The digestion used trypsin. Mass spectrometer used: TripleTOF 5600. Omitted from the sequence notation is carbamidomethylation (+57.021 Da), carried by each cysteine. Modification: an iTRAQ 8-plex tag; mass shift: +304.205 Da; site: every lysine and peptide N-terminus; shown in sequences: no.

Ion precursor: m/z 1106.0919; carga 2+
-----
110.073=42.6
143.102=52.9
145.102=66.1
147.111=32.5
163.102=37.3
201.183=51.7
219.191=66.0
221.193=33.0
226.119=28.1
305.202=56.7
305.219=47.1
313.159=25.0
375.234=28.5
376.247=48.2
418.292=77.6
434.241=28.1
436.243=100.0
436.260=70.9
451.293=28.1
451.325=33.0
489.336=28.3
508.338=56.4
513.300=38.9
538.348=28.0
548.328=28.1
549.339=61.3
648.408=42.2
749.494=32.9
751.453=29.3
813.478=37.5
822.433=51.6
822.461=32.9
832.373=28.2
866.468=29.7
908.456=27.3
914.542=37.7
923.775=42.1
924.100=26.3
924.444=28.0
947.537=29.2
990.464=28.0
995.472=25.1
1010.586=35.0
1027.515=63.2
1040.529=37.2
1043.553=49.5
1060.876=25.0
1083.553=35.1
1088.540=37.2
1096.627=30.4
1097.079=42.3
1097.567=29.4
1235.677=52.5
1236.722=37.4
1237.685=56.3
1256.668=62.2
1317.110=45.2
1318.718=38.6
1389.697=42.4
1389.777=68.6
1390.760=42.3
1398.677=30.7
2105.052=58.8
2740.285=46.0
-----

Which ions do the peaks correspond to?
b1: 436.260
b2: 549.339
b5: 822.433
y9: 1043.553
parent-H2O(2+): 1097.079
y11: 1318.718
y8: 914.542
y7: 813.478
b7: 1040.529
b10: 1398.677
parent-NH3(2+): 1097.567
y3: 375.234

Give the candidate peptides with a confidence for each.
MIGTDAFQETPIVEVTR
Conf.: confident

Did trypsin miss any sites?
No site was missed.

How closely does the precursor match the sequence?
Error +6.0 ppm vs. calculated m/z 1106.0853.

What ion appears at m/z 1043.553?
m/z 1043.553 is due to y9, that is, the last 9 residues (ETPIVEVTR), charge 1+.

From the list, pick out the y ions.
y3, y7, y8, y9 and y11.